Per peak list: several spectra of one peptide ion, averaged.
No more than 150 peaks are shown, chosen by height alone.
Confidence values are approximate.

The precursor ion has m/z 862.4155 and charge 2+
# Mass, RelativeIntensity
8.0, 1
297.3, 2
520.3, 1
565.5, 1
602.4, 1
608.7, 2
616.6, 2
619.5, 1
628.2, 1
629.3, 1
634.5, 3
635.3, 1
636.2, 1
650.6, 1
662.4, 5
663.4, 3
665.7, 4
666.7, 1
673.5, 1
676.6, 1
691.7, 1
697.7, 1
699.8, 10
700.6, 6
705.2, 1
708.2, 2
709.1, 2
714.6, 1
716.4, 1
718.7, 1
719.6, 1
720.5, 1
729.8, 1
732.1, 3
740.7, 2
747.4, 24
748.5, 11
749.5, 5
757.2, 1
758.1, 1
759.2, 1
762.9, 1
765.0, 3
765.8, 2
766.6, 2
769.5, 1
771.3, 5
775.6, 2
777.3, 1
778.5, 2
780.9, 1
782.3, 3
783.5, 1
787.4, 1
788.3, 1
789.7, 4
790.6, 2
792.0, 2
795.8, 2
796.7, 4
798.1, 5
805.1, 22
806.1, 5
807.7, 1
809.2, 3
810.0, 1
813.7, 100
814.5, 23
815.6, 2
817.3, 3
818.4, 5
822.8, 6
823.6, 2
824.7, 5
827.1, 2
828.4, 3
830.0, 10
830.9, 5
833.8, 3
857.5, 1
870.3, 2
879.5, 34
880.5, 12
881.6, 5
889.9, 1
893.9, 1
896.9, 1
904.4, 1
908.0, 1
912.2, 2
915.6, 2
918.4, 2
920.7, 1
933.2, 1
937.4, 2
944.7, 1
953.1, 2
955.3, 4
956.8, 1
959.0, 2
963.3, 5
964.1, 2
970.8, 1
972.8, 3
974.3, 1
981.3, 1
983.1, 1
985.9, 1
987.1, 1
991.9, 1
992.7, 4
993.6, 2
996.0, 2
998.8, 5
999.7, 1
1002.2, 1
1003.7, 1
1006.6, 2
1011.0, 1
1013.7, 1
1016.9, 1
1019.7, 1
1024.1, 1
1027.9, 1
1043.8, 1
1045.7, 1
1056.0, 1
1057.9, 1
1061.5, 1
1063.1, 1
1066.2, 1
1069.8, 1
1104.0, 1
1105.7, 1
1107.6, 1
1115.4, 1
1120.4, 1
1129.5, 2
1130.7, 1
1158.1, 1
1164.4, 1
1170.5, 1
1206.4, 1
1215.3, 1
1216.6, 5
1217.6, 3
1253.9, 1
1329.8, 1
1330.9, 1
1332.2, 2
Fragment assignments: 782.3 = y_6, 879.5 = y_7 +P, 992.7 = y_8 +I, 1129.5 = y_9 +H, 1216.6 = y_10 +S, 732.1 = b_6, 699.8 = y_12-H3PO4²⁺, 634.5 = b_6-H3PO4, 747.4 = b_7-H3PO4, 828.4 = b_7-NH3, 813.7 = p-H3PO4²⁺, 748.5 = b_7-H3PO4 isotope, 783.5 = y_6 isotope, 880.5 = y_7 isotope, 993.6 = y_8 isotope, 1130.7 = y_9 isotope, 1217.6 = y_10 isotope
Plausible peptides: {"INS[Phospho]ISHIPYMNNLK": "near certain"}
PTMs: phosphorylation on S3
Calculated mass: 1722.8164 Da
Explained intensity: 43%

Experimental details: Source organism: Plasmodium falciparum. Spectra were acquired by CID fragmentation. Fragment masses are of low resolution, good to about 0.5 m/z.